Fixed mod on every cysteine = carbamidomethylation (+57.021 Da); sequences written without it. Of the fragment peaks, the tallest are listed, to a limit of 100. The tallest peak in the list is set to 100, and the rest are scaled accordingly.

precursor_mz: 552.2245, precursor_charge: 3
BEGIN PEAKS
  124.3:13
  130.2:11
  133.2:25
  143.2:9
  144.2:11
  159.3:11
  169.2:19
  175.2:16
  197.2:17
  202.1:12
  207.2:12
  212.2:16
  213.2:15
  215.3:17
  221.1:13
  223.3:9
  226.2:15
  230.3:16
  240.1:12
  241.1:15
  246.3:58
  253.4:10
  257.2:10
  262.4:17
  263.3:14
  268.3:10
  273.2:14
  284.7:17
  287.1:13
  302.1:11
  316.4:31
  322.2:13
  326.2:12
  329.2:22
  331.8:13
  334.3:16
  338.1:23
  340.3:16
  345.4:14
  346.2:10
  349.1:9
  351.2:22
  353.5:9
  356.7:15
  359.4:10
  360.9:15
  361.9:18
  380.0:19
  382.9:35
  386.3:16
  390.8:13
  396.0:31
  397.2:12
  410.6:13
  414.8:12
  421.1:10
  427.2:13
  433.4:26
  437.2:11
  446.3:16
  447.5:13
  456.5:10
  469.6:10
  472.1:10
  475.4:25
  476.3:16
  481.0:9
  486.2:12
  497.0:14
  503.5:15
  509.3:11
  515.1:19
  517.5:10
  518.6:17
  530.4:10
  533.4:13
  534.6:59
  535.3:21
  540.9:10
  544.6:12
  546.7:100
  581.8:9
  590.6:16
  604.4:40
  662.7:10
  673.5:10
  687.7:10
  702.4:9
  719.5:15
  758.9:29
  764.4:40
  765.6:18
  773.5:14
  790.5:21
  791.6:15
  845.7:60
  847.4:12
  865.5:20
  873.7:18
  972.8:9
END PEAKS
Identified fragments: 175.2 (y1); 230.3 (a2); 246.3 (y2); 329.2 (b3); 382.9 (y6++); 386.3 (b4); 396.0 (b8++); 433.4 (y7++); 446.3 (b9++); 475.4 (y4); 533.4 (b5); 604.4 (y5); 764.4 (y6); 790.5 (b8); 865.5 (y7)
First choice: CPAGFEGATCENDAR 99%
Modified residues: only the fixed ones
Calculated monoisotopic mass: 1653.6512 Da
Precursor mass error: +0.3 ppm
Intensity explained: 23%
Backbone bonds with an ion: 9 of 14
Species: Mus musculus
Stretches of unproven order: C1-A3, E6-A8, N12-D13

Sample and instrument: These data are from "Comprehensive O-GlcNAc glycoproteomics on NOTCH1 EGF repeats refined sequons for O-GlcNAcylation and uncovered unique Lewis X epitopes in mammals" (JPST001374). The biological source of the sample is Mus musculus. The proteins had been digested by trypsin. Fragmentation was carried out by HCD, with Orbitrap Fusion as the instrument. Fragment m/z values are accurate only to about 0.5.